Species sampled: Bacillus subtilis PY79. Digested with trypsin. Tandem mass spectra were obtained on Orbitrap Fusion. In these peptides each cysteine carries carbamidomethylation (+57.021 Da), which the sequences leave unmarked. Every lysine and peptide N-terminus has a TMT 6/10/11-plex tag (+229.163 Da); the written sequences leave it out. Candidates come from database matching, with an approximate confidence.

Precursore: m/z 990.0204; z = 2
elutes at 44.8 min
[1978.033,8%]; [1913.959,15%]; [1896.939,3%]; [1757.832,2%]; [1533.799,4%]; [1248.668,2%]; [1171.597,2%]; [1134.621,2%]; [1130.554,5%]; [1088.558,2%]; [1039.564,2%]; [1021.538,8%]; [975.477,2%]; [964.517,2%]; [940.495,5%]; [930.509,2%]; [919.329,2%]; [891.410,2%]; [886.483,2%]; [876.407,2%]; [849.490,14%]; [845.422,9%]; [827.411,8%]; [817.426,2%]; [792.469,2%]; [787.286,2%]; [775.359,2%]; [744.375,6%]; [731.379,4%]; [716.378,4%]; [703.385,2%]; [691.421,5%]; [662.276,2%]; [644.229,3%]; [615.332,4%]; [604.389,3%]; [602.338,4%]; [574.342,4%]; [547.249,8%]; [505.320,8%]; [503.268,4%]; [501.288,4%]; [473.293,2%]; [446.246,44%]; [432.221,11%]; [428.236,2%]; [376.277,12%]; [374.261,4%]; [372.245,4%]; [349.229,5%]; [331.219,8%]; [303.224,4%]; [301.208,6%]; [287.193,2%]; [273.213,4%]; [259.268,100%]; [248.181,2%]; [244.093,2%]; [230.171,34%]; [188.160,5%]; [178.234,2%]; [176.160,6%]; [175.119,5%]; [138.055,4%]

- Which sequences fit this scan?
  TDGVENIGDGTSVEK
Assignment confidence: very strong

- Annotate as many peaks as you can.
  446.246 b2 | 230.171 intact tag | 849.490 y6 | 376.277 y1 | 845.422 b6 | 827.411 b6-H2O | 331.219 b1 | 1021.538 y8 | 505.320 y2 | 1130.554 b9 | 691.421 y4 | 940.495 b7-H2O | 731.379 b5 | 503.268 b3 | 574.342 a4 | 1533.799 y13 | 303.224 a1 | 602.338 b4 | 604.389 y3 | 817.426 a6 | 792.469 y5 | 1134.621 y9 | 703.385 a5 | 964.517 y7 | 1248.668 y10 | 428.236 b2-H2O

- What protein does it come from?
  Ferrichrome-binding periplasmic protein (fhuD, A0AAP1E650), residues 96 to 110; number of other genes with the same peptide: 2.